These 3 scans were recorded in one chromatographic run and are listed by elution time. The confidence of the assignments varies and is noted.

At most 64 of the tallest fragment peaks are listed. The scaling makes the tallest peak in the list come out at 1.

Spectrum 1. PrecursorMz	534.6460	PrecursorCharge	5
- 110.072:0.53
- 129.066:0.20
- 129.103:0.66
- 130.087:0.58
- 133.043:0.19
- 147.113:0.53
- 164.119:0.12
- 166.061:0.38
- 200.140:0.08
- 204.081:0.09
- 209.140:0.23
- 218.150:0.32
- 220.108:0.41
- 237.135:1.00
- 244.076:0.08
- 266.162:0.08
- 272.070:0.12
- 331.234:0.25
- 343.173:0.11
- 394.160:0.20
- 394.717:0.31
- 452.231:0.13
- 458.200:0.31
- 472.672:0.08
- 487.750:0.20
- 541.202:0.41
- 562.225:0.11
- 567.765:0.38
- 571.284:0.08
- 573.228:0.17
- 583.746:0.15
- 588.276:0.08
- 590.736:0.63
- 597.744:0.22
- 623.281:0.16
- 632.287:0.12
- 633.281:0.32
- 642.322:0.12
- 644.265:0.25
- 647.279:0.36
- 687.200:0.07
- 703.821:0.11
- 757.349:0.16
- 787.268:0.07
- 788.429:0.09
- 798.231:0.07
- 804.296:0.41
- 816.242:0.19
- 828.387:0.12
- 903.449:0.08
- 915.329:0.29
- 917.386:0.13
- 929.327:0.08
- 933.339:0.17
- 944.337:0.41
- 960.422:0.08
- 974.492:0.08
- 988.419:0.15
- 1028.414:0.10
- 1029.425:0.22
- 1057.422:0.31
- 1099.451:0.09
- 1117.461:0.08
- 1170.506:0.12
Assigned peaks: 147.113 y1 | 218.150 y2 | 331.234 y3 | 788.429 y7 | 394.717 y7^2 | 903.449 y8 | 452.231 y8^2 | 974.492 y9 | 487.750 y9^2 | 567.765 y10^2 | 632.287 y11^2 | 237.135 b2 | 590.736 b9^2 | 394.160 b9^3 | 647.279 b10^2 | 703.821 b11^2 | 129.103 y1-H2O | 130.087 y1-NH3 | 200.140 y2-H2O | 623.281 y11-H2O^2 | 209.140 a2 | 343.173 internal DRA | 458.200 internal ADDR | 110.072 immonium H | 133.043 immonium C(cam)
Putative peptide: VHK(cam)EC(cam)C(cam)HGDLLEC(cam)ADDRADLAK
Probability correct: 35%
Other contenders: VHKEC(cam)C(cam)H(cam)GDLLEC(cam)ADDRADLAK [30%]; VHKE(cam)C(cam)C(cam)HGDLLEC(cam)ADDRADLAK [5%]
Same sequence; the site is what is uncertain.

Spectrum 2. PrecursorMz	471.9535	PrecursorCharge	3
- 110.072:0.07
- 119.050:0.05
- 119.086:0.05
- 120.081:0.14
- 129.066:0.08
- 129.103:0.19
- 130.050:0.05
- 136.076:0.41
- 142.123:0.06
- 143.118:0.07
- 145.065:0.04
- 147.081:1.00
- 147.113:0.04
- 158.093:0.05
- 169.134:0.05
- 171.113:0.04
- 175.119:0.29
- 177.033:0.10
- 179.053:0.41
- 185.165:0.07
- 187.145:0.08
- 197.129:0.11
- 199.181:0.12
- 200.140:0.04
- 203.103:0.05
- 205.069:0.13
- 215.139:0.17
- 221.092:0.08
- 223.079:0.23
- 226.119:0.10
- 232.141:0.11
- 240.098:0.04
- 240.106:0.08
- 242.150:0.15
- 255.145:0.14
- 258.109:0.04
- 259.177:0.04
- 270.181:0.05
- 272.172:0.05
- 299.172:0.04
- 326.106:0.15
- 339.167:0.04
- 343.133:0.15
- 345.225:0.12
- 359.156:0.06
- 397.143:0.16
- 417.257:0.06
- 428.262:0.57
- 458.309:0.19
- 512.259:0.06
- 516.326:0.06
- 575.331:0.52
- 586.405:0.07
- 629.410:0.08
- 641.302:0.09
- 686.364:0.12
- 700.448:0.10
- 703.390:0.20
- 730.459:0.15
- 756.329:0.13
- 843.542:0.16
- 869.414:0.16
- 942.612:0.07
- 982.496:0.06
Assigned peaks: 175.119 y1 | 417.257 y3 | 516.326 y4 | 629.410 y5 | 730.459 y6 | 843.542 y7 | 942.612 y8 | 215.139 b2 | 158.093 y1-NH3 | 197.129 b2-H2O | 187.145 a2
Putative peptide: ITEQVLTLVNKR
Probability correct: 90%
Precursor mass error: +2.5 ppm
Bond coverage: 8 of 11

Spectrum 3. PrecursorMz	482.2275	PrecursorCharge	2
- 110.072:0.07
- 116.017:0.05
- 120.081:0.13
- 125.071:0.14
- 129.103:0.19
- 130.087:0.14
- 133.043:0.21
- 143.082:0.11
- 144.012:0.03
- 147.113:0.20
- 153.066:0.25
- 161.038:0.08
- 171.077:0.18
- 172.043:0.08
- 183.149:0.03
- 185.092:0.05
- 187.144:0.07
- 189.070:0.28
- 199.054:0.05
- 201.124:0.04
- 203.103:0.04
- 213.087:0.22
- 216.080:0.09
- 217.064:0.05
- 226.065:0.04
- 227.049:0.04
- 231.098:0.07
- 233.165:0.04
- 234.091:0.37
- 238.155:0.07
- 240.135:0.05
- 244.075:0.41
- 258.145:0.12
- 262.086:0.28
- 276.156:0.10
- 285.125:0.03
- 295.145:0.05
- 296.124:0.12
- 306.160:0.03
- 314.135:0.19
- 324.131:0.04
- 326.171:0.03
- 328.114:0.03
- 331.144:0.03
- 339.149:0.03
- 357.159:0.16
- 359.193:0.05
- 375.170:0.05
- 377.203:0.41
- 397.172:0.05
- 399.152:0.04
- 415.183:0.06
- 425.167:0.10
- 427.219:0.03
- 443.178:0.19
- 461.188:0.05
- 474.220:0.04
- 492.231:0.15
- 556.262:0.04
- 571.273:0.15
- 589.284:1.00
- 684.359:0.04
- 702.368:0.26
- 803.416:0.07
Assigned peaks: 147.113 y1 | 276.156 y2 | 377.203 y3 | 492.231 y4 | 589.284 y5 | 295.145 y5^2 | 702.368 y6 | 803.416 y7 | 262.086 b2 | 375.170 b3 | 129.103 y1-H2O | 130.087 y1-NH3 | 258.145 y2-H2O | 359.193 y3-H2O | 474.220 y4-H2O | 571.273 y5-H2O | 684.359 y6-H2O | 244.075 b2-H2O | 357.159 b3-H2O | 133.043 a1 | 234.091 a2 | 185.092 internal PD-CO | 203.103 internal TE-CO | 213.087 internal PD | 231.098 internal TE | 296.124 internal PDT-H2O | 314.135 internal PDT | 326.171 internal LPD | 427.219 internal TLPD | 443.178 internal PDTE
Putative peptide: C(cam)TLPDTEK
Probability correct: 99%
Precursor mass error: +2.6 ppm
Bond coverage: 7 of 7

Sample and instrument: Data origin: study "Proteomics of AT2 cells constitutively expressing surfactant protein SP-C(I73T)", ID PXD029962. The sample comes from Mus musculus. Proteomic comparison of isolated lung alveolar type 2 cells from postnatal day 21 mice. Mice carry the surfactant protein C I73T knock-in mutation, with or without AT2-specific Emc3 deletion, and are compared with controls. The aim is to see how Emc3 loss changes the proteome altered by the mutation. Sample conditions: strain: C57BL/6J; material: isolated lung alveolar type 2 cells; genotype: Sftpc I73T knock-in with Emc3 deletion in AT2 cells (I73T/CreERT;Emc3 flox/flox). Peptides were generated by digestion with trypsin. Instrument: Q Exactive HF; fragmentation: HCD.